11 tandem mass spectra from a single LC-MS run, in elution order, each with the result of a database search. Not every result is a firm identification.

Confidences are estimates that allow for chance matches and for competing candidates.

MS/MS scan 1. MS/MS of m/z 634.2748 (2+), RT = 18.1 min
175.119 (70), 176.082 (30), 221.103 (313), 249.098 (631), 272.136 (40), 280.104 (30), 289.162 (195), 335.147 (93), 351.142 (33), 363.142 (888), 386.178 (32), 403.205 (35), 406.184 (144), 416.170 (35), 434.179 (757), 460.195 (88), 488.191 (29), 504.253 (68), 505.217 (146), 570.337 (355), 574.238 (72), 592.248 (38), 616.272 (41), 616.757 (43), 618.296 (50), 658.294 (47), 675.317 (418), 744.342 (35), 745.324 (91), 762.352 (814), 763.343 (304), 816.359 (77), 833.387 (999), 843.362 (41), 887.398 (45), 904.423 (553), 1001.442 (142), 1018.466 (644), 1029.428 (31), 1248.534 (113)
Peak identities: no ion series assigned
Proposed sequence: not identified

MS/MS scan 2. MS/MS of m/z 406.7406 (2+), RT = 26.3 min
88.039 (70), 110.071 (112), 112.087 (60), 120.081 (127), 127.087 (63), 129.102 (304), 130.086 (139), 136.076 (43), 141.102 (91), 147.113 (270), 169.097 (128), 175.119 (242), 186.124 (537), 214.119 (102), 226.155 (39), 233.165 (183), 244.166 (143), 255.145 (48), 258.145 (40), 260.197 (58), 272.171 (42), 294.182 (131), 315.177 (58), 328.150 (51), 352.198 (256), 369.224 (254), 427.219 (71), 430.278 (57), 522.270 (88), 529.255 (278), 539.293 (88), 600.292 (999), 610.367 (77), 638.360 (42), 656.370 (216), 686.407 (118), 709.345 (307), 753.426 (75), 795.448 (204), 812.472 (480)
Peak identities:
| m/z | ion |
|---|---|
| 175.119 | y1+ |
| 430.278 | y4+ |
| 656.370 | y6+ |
| 539.293 | b5+ |
| 638.360 | b6+ |
| 522.270 | b5-NH3+ |
| 610.367 | a6+ |
| 812.472 | prec+ |
| 112.087 | immonium R-NH3 |
Proposed sequence: RPEVGVR
Estimated probability: 0.60

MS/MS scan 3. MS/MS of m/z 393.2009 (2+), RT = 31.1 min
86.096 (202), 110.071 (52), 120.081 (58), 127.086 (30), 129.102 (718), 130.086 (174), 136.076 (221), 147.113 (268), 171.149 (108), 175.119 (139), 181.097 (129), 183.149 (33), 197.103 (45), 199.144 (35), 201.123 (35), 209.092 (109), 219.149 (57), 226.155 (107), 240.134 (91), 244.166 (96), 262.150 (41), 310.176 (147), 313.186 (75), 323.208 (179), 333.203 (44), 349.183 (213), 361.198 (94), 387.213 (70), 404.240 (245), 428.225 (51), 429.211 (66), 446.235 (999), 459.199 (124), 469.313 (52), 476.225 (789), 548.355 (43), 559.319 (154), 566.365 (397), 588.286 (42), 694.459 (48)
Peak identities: no ion series assigned
Proposed sequence: unknown

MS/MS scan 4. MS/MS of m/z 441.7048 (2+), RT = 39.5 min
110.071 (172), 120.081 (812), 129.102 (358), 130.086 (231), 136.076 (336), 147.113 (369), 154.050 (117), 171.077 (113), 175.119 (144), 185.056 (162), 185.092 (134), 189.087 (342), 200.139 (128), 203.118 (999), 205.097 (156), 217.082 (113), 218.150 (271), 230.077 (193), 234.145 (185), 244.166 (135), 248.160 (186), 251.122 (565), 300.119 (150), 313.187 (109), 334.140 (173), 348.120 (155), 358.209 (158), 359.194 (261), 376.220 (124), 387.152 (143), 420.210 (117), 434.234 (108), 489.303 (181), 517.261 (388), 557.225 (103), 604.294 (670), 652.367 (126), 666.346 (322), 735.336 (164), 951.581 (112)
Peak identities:
| m/z | ion |
|---|---|
| 147.113 | y1+ |
| 218.150 | y2+ |
| 420.210 | y4+ |
| 517.261 | y5+ |
| 604.294 | y6+ |
| 735.336 | y7+ |
| 129.102 | y1-H2O+ |
| 130.086 | y1-NH3+ |
| 200.139 | y2-H2O+ |
| 251.122 | a2+ |
| 300.119 | int PSD |
| 387.152 | int SPSD |
| 120.081 | immonium F |
Proposed sequence: FMSPSDAK
Estimated probability: 0.98
Theoretical neutral mass: 881.3953 Da
Precursor error: -0.3 ppm
Share of listed intensity explained: 45%
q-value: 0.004

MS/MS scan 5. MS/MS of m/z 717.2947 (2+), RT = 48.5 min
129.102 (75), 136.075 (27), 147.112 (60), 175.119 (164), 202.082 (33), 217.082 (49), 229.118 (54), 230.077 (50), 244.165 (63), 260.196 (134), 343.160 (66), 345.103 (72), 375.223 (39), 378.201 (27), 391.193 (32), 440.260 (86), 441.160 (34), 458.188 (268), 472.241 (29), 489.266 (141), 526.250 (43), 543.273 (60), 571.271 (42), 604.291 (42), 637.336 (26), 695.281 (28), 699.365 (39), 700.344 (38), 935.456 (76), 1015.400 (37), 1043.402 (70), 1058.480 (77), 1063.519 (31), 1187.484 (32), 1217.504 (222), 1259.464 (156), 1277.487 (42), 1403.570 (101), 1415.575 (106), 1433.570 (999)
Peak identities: no ion series assigned
Proposed sequence: unidentified

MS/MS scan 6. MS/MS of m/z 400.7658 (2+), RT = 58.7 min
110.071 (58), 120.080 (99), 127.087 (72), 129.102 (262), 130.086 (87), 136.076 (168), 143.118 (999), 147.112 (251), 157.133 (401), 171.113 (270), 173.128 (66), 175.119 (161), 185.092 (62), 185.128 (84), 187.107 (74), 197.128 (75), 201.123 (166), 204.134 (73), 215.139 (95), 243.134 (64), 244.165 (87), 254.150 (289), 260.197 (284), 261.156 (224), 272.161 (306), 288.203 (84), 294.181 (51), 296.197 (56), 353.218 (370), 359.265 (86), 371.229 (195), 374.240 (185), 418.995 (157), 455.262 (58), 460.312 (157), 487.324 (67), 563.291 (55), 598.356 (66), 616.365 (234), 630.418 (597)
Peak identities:
| m/z | ion |
|---|---|
| 147.112 | y1+ |
| 260.197 | y2+ |
| 359.265 | y3+ |
| 460.312 | y4+ |
| 630.418 | y6+ |
| 171.113 | b2+ |
| 129.102 | y1-H2O+ |
| 130.086 | y1-NH3+ |
| 143.118 | a2+ |
| 254.150 | int GIT-H2O |
| 272.161 | int GIT |
| 371.229 | int VGIT |
Proposed sequence: AVGITVLK
Estimated probability: 0.85
Theoretical neutral mass: 799.5167 Da
Precursor error: +0.4 ppm
Share of listed intensity explained: 53%
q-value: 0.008

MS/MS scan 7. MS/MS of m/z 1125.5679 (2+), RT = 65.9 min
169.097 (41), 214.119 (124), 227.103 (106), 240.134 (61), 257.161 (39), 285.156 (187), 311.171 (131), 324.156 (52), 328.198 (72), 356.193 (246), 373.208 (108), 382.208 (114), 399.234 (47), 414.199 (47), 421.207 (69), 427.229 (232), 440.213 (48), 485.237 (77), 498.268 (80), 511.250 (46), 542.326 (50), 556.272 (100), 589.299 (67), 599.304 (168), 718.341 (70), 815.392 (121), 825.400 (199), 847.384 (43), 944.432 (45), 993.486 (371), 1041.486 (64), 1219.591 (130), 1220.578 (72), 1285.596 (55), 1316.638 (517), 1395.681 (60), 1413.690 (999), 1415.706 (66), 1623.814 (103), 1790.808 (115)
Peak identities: no ion series assigned
Proposed sequence: unknown

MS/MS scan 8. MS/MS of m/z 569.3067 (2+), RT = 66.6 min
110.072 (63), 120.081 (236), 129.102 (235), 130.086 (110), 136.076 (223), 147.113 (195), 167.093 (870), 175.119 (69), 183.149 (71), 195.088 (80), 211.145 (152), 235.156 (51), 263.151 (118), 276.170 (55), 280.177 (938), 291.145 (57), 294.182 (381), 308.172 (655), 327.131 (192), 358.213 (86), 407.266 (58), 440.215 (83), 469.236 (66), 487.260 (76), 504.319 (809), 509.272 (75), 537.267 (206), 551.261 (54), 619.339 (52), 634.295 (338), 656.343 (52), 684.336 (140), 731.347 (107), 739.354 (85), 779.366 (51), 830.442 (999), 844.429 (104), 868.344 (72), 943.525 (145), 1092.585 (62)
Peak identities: no ion series assigned
Proposed sequence: unknown

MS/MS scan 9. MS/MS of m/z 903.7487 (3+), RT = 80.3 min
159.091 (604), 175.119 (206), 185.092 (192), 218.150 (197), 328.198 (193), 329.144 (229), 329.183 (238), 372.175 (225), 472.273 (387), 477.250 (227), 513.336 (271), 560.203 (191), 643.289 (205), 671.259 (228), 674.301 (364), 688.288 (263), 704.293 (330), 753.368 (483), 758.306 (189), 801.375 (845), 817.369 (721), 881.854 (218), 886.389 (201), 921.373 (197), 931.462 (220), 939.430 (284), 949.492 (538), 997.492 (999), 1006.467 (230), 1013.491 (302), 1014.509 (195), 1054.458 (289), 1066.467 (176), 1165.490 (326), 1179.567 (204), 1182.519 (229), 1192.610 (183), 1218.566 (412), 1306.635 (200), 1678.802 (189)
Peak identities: no ion series assigned
Proposed sequence: unassigned

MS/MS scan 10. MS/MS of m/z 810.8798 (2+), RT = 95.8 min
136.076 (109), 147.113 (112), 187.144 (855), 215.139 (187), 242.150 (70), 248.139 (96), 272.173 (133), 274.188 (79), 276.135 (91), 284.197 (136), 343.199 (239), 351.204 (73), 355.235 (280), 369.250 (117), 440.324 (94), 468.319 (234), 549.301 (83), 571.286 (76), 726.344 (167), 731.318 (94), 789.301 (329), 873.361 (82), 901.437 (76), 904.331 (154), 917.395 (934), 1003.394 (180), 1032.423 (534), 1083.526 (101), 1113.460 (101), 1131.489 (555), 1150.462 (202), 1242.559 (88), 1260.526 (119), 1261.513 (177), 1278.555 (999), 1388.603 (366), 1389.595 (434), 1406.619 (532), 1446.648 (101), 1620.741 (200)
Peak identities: no ion series assigned
Proposed sequence: no peptide assigned

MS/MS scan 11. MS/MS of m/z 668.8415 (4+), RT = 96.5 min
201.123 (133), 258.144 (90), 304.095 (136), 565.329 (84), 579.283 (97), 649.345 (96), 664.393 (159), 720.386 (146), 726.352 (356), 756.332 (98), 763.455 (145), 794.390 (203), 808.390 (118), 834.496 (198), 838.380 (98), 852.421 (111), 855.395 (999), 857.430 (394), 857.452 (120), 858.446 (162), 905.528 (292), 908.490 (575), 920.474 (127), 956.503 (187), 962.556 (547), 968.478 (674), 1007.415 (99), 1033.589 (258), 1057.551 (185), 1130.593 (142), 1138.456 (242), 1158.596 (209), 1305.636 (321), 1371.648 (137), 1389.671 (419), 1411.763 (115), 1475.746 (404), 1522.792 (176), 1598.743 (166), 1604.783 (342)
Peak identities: no ion series assigned
Proposed sequence: no peptide assigned
A peptide near this m/z would explain some peaks: VIHDNFEIVEGLM(+15.99)TTVHATTATQK [z=4] - y7+ 720.386, b6+ 726.352, b7+ 855.395, y8+ 857.452, b8+ 968.478, y14+ 1475.746

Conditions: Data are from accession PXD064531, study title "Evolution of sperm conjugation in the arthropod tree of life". The study traces how sperm conjugation evolved across arthropods and uses comparative proteomics of spermatostyles (sperm conjugate structures) from true bugs to test for molecular convergence with beetles. Spermatostyles pooled from several males were prepared in two replicate samples per species, each split into four gel slices. Recorded for this sample: organism: Cuerna striata; material: spermatostyles (pooled from several males); extract: SDS-PAGE gel slice, in-gel tryptic digest; fraction: gel slice 4. Protease for the digest: trypsin. Tandem mass spectra were obtained on Orbitrap Fusion Lumos.